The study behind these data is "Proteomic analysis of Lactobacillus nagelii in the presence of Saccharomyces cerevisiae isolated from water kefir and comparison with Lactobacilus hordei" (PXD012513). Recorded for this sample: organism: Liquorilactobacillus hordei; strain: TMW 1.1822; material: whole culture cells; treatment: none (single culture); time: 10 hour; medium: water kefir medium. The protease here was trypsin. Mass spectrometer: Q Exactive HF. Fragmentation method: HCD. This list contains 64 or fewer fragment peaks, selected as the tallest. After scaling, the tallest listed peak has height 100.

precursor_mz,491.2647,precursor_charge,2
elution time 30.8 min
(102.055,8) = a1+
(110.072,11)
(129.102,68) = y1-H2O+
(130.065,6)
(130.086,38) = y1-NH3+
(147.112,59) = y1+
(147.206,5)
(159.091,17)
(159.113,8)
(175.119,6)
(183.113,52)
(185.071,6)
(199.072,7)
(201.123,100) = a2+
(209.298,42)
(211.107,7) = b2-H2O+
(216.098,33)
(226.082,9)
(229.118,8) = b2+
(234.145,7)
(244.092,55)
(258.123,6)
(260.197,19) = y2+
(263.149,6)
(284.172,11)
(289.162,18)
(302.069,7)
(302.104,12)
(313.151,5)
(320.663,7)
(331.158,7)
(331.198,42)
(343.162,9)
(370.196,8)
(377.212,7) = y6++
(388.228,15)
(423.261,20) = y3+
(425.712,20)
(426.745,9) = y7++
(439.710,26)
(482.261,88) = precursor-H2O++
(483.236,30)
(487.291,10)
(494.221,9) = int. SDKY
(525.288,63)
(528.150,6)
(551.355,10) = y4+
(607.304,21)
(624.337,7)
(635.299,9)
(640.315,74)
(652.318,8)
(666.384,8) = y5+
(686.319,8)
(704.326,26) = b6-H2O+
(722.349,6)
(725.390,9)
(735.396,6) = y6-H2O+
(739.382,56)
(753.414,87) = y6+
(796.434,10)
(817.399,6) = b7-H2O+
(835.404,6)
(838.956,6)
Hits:
1. EVSDKYIK [almost certain]
Monoisotopic mass: 980.5179 Da | Mass error: -3.1 ppm | Matched intensity: 42% | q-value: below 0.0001 | Neutral mass: 980.515 Da | Residues the ladder does not order: none
Apparently also in the isolation window: WATHGVPSK, charge 2, m/z 491.76; its peaks: 234.145 -> y2+ | 258.123 -> b2+ | 331.198 -> y3+ | 487.291 -> y5+ | 652.318 -> b6+ | 725.390 -> y7+ | 796.434 -> y8+